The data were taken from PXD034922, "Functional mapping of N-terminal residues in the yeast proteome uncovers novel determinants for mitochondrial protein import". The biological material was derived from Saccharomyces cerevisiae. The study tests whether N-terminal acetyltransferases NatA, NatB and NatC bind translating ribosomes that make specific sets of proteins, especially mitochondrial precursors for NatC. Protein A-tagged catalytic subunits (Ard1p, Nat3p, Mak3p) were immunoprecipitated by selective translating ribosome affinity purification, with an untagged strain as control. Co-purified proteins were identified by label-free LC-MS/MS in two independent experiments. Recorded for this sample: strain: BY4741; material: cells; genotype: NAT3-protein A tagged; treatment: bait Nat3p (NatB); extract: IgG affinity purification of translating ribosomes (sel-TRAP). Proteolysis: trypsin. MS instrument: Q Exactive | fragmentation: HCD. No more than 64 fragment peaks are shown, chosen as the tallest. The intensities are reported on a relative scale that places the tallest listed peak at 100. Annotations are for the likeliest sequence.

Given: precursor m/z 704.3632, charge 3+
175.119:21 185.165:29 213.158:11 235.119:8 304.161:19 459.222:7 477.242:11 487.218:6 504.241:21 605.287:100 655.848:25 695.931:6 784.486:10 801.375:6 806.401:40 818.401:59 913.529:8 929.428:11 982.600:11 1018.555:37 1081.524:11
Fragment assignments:
175.119: y1 +R
304.161: y2 +E
504.241: y4 +AE
605.287: y5 +T
818.401: y7 +NV
213.158: b2 +LV
1018.555: b9
487.218: y4-NH3
801.375: y7-NH3
929.428: y8-NH3
185.165: a2
235.119: internal PH
477.242: internal PHLE
Best candidate: LVPHLETLDFQNVTAEER
Confidence: 90%
Mods: none
Calculated monoisotopic mass: 2110.0695 Da
From protein: U2 small nuclear ribonucleoprotein A' (LEA1, Q08963)
Residues: 147-164